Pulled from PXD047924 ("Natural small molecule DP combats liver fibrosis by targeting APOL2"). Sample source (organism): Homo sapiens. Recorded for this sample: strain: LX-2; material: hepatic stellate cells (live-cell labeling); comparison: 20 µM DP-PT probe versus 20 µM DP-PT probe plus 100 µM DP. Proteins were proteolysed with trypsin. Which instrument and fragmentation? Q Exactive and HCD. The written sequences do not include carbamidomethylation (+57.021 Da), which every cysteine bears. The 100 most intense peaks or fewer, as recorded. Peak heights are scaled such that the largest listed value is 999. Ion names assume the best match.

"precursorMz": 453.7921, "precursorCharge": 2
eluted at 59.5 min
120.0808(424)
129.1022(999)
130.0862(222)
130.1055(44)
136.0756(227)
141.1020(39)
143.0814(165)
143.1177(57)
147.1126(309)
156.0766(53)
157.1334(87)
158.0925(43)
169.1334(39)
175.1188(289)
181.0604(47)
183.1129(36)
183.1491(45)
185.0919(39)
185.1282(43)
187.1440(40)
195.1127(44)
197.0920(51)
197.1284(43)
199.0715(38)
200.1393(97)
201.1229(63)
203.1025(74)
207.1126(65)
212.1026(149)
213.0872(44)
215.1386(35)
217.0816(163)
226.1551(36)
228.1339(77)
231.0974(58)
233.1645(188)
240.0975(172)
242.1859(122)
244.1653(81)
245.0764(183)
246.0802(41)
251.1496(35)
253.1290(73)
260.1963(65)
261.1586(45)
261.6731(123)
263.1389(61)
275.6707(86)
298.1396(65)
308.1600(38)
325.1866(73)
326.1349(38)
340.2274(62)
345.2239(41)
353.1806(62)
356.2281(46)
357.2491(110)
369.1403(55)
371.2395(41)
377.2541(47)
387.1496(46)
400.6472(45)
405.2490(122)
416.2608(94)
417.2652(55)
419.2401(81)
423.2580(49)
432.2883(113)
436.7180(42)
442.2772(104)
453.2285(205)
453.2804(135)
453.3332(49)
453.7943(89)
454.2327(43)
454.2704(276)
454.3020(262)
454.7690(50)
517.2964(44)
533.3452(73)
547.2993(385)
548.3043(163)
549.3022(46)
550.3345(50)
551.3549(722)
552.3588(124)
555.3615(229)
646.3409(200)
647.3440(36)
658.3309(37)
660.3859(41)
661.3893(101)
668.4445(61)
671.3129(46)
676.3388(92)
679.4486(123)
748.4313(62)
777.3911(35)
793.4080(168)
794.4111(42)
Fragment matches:
147.11 y1 +K
260.20 y2 +I
357.25 y3 +P
551.35 y5 +PP
679.45 y6 +K
340.23 y6++
228.13 b2 +[Carbamyl]-AL
356.23 b3 +K
550.33 b5 +PP
275.67 b5++
129.10 y1-H2O
130.09 y1-NH3
242.19 y2-H2O
200.14 a2
453.79 p++
405.25 int(PPPI)
130.11 y1-H2O 13C
552.36 y5 13C
Best match: [Carbamyl]-ALKPPPIK
How sure: fairly confident, 85%
Mods: carbamylation on the N-terminus
Molecular formula: C43H75N11O10
Intensity explained: 32%
Protein match: X-ray repair cross-complementing protein 6 (XRCC6, P12956)
Protein's organism: Homo sapiens
Neutral mass: 905.570 Da